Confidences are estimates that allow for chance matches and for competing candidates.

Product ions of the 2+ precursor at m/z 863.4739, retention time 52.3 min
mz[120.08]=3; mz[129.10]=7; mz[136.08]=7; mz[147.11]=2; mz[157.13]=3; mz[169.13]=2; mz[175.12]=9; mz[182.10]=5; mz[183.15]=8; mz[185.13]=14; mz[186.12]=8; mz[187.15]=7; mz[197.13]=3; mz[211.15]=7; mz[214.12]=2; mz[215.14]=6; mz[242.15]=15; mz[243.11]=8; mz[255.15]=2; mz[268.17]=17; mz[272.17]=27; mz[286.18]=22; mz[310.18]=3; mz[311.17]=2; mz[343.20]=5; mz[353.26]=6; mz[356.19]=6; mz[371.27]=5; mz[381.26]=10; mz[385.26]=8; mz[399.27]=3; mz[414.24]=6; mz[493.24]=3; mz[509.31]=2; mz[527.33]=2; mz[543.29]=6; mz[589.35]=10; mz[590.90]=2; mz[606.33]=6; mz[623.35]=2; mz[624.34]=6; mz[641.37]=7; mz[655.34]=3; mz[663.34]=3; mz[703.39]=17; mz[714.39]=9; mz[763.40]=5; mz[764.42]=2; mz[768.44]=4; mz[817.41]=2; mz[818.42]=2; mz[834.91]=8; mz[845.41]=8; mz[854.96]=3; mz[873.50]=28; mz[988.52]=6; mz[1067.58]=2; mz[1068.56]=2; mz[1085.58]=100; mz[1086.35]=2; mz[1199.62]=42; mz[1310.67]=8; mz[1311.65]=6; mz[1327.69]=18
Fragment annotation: 175.12 (y1 +R); 272.17 (y2 +P); 385.26 (y3 +L); 589.35 (y5 +GF); 703.39 (y6 +N); 873.50 (y8 +GI); 988.52 (y9 +D); 1085.58 (y10 +P); 543.29 (y10^2); 1199.62 (y11 +N); 1327.69 (y12 +Q); 185.13 (b2 +IA); 286.18 (b3 +T); 399.27 (b4 +L); 527.33 (b5 +Q); 641.37 (b6 +N); 255.15 (y2-NH3); 1067.58 (y10-H2O); 1068.56 (y10-NH3); 1310.67 (y12-NH3); 655.34 (y12-H2O^2); 268.17 (b3-H2O); 381.26 (b4-H2O); 509.31 (b5-H2O); 623.35 (b6-H2O); 624.34 (b6-NH3); 157.13 (a2); 371.27 (a4); 854.96 (precursor-NH3^2); 183.15 (int(LP-CO)); 187.15 (int(TL-CO)); 197.13 (int(TL-H2O)); 211.15 (int(LP)); 215.14 (int(TL)); 242.15 (int(LQ)); 243.11 (int(QN)); 343.20 (int(TLQ)); 356.19 (int(LQN)); 414.24 (int(ATLQ)); 120.08 (Imm-F)
ID: IATLQNPDGINGFLPR, probability 50% or IATLQNPDGINGFIPR, probability 50%
These differ only by I and L, which have the same mass.
Neutral mass: 1724.933 Da

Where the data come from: Species: Homo sapiens. Which fragmentation method? HCD.